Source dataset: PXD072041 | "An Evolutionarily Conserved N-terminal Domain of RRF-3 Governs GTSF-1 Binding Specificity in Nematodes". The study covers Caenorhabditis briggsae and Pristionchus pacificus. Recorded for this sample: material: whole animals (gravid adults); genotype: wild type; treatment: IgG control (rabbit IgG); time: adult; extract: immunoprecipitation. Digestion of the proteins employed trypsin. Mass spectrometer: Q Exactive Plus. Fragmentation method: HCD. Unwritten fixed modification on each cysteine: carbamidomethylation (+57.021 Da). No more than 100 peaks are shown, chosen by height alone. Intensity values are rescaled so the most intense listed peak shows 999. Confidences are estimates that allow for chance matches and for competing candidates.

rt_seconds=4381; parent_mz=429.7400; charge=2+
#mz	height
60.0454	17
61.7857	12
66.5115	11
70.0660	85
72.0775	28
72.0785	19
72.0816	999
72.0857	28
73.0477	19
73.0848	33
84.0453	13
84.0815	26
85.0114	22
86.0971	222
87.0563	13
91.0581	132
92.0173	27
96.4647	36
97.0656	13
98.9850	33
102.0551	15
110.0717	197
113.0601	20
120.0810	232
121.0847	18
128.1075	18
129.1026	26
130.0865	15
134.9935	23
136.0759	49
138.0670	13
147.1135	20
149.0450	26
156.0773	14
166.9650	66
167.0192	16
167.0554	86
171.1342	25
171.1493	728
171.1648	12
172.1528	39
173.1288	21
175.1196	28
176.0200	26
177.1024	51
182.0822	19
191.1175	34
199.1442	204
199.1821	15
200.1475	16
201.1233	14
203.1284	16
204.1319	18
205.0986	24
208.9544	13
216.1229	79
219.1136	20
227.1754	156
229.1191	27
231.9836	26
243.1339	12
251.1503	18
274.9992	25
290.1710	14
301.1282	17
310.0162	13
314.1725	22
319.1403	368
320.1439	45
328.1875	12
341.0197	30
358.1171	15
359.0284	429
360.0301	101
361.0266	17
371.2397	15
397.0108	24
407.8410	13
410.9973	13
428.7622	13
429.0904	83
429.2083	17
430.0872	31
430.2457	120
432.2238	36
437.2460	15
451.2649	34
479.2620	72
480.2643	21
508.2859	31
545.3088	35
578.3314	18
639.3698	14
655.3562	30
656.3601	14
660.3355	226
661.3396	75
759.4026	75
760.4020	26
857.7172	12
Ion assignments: 182.0822 y1 +Y, 319.1403 y2 +H, 432.2238 y3 +I, 545.3088 y4 +L, 660.3355 y5 +D, 759.4026 y6 +V, 199.1442 b2 +VV, 314.1725 b3 +D, 301.1282 y2-H2O, 171.1493 a2, 199.1821 int(LI-CO), 201.1233 int(DL-CO), 227.1754 int(LI), 229.1191 int(DL), 251.1503 int(IH), 328.1875 int(VDL), 479.2620 int(DLIH), 72.0816 immonium V, 86.0971 immonium L/I, 110.0717 immonium H, 136.0759 immonium Y, 73.0848 immonium V M+1, 172.1528 a2 M+1, 200.1475 b2 M+1, 320.1439 y2 M+1, 480.2643 int(DLIH) M+1, 661.3396 y5 M+1, 760.4020 y6 M+1
Proposed peptide: VVDLIHY
Probability correct: 99%
Modified residues: none; Elemental formula: C41H63N9O11; Share of listed intensity explained: 58%; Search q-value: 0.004; Protein: Glyceraldehyde-3-phosphate dehydrogenase (WBGene00102337, A0A2A6CVU0); Location: 330-336; Protein's organism: Pristionchus pacificus; Peptide ends: one end was not made by the enzyme; Residues the ladder does not order: none